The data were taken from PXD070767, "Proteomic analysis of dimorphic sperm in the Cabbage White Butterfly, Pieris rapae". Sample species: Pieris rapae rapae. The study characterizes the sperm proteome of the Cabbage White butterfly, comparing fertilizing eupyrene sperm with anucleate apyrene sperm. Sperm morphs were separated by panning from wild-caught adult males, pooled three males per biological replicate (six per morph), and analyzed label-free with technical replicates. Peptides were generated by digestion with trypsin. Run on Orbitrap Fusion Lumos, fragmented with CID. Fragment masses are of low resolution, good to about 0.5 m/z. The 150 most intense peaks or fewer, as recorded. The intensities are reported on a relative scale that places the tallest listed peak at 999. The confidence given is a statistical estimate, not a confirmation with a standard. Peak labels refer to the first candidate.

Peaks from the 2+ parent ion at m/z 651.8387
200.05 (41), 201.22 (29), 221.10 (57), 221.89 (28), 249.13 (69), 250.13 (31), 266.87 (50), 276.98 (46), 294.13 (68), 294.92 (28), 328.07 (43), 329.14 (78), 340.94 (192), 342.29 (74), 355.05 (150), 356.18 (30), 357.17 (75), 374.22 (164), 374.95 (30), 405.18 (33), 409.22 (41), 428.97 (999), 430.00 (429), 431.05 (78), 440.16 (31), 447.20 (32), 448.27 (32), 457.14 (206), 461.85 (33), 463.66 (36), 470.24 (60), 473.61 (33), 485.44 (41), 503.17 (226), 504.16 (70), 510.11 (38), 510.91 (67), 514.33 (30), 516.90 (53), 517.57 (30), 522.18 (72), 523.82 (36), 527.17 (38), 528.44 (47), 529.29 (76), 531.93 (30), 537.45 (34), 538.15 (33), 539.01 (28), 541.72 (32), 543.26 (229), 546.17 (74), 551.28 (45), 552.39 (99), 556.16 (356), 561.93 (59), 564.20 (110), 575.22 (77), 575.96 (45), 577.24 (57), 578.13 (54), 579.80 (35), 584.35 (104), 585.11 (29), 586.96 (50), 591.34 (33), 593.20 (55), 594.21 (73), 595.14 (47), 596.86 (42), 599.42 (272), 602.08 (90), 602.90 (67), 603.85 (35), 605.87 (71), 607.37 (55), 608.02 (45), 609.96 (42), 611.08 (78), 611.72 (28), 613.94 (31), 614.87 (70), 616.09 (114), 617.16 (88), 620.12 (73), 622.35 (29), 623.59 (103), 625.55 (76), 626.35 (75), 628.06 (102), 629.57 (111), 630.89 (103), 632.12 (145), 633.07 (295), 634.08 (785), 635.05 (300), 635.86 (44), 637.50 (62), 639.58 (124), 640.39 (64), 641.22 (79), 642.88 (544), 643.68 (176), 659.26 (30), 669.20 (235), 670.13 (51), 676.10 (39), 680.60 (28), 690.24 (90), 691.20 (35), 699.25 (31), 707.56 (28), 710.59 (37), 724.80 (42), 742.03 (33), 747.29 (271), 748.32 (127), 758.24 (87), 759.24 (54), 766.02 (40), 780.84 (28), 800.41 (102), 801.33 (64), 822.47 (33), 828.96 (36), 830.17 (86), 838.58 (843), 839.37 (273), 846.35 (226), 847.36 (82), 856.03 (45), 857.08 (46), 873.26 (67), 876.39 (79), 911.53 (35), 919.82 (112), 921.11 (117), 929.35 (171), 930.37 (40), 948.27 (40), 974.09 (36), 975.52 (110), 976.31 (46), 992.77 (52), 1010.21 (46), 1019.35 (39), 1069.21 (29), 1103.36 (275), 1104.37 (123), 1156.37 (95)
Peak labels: 503.17 is y4, 634.08 is y5, 747.29 is y6, 846.35 is y7, 975.52 is y8, 1103.36 is y9, 552.39 is y9(2+), 200.05 is b2, 328.07 is b3, 457.14 is b4, 556.16 is b5, 669.20 is b6, 800.41 is b7, 929.35 is b8, 1156.37 is b10, 440.16 is b4-NH3, 538.15 is b5-H2O, 374.22 is y3 or y6(2+), 642.88 is p-H2O(2+), 504.16 is y4 isotope, 635.05 is y5 isotope, 670.13 is b6 isotope, 748.32 is y6 isotope, 801.33 is b7 isotope, 847.36 is y7 isotope, 930.37 is b8 isotope, 1104.37 is y9 isotope
Peptide: (+57.02)-AAQEVLMENIK (prob. 0.75)